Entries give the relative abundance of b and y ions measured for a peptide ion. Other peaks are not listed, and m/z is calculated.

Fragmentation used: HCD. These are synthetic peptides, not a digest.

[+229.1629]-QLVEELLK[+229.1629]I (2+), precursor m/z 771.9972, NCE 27
358.229 ... 2500 b1
471.313 ... 2300 b2
489.360 ... 1400 y2
570.381 ... 2300 b3
602.444 ... 1200 y3
699.424 ... 1400 b4
706.450 ... 9999 b8^2
828.466 ... 1200 b5
844.570 ... 1100 y5
941.551 ... 900 b6
973.613 ... 1400 y6
1054.635 ... 1200 b7
1072.682 ... 1400 y7
1185.766 ... 1300 y8

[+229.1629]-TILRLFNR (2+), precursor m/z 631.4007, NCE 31
175.119 ... 9999 y1
289.162 ... 800 y2
331.218 ... 2300 b1
357.247 ... 400 b4^2
436.230 ... 400 y3
444.302 ... 1600 b2
487.323 ... 600 b6^2
549.314 ... 2600 y4
557.386 ... 1000 b3
705.415 ... 400 y5
713.487 ... 1300 b4
818.500 ... 900 y6
931.584 ... 1300 y7
973.640 ... 900 b6
1087.682 ... 9799 b7

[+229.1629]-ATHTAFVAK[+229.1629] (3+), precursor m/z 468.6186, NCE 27
270.161 ... 2099 b3^2
320.684 ... 5497 b4^2
356.203 ... 7900 b5^2
376.276 ... 3999 y1
429.737 ... 7900 b6^2
447.313 ... 9999 y2
479.271 ... 1500 b7^2
539.314 ... 1700 b3
546.381 ... 5698 y3
693.450 ... 5698 y4
764.487 ... 1600 y5

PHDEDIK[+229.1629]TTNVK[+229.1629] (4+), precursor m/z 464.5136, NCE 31
235.119 ... 1899 b2
238.176 ... 300 y2^2
297.611 ... 600 b5^2
350.146 ... 300 b3
354.153 ... 200 b6^2
355.524 ... 500 b7^3
376.276 ... 9999 y1
389.207 ... 200 b8^3
475.344 ... 2700 y2
479.188 ... 400 b4
532.782 ... 5698 b7^2
574.874 ... 300 y6^2
583.306 ... 1200 b8^2
589.387 ... 3501 y3
594.215 ... 4499 b5
633.830 ... 600 b9^2
690.852 ... 1700 b10^2
707.299 ... 400 b6
791.482 ... 200 y5

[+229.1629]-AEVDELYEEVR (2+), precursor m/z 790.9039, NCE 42
175.119 ... 9799 y1
274.187 ... 9999 y2
301.207 ... 3798 b1
403.230 ... 2400 y3
430.250 ... 6498 b2
529.318 ... 1800 b3
532.273 ... 700 y4
644.345 ... 8998 b4
695.336 ... 900 y5
773.388 ... 8900 b5
808.420 ... 1800 y6
886.472 ... 4199 b6
937.463 ... 3401 y7
1049.535 ... 900 b7
1052.490 ... 500 y8
1151.558 ... 800 y9
1178.578 ... 500 b8
1280.600 ... 300 y10